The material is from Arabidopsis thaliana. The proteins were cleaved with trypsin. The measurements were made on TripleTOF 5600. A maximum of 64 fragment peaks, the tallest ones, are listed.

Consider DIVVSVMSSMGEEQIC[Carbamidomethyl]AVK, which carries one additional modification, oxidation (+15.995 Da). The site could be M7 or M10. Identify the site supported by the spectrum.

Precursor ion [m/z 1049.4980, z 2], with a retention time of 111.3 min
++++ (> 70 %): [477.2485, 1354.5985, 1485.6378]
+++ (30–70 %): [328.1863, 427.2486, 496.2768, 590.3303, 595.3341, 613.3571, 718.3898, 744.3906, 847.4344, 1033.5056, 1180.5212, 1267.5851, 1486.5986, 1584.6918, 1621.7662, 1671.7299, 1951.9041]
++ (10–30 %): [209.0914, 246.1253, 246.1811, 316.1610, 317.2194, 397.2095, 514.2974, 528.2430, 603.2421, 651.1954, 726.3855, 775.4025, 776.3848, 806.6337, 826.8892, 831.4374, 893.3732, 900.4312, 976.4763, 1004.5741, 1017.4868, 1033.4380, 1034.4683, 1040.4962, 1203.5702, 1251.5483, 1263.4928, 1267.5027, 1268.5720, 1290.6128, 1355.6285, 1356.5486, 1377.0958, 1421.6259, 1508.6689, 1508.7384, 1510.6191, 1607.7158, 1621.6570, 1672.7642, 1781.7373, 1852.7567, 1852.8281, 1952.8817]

M10, not M7, is consistent with b7 at 744.3906, y11 at 1267.5851 and y12 at 1354.5985. DIVVSVMSSM[Oxidation]GEEQIC[Carbamidomethyl]AVK, modified at M10.

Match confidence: confident, 99%
Ion assignments: 246.1811 -> y2; 317.2194 -> y3; 328.1863 -> b3; 427.2486 -> b4; 477.2485 -> y4; 496.2768 -> b5-H2O; 514.2974 -> b5; 590.3303 -> y5; 595.3341 -> b6-H2O; 613.3571 -> b6; 718.3898 -> y6; 726.3855 -> b7-H2O; 744.3906 -> b7; 831.4374 -> b8; 847.4344 -> y7; 900.4312 -> b9-H2O; 976.4763 -> y8; 1017.4868 -> prec-CH4SO++; 1033.5056 -> y9; 1040.4962 -> prec-H2O++; 1180.5212 -> y10; 1203.5702 -> y11-CH4SO; 1251.5483 -> b12; 1267.5851 -> y11; 1268.5720 -> y11 13C; 1290.6128 -> y12-CH4SO; 1354.5985 -> y12; 1421.6259 -> y13-CH4SO; 1485.6378 -> y13; 1508.6689 -> b14; 1584.6918 -> y14; 1621.7662 -> b15; 1671.7299 -> y15; 1781.7373 -> b16; 1852.8281 -> b17; 1951.9041 -> b18; 1952.8817 -> b18 13C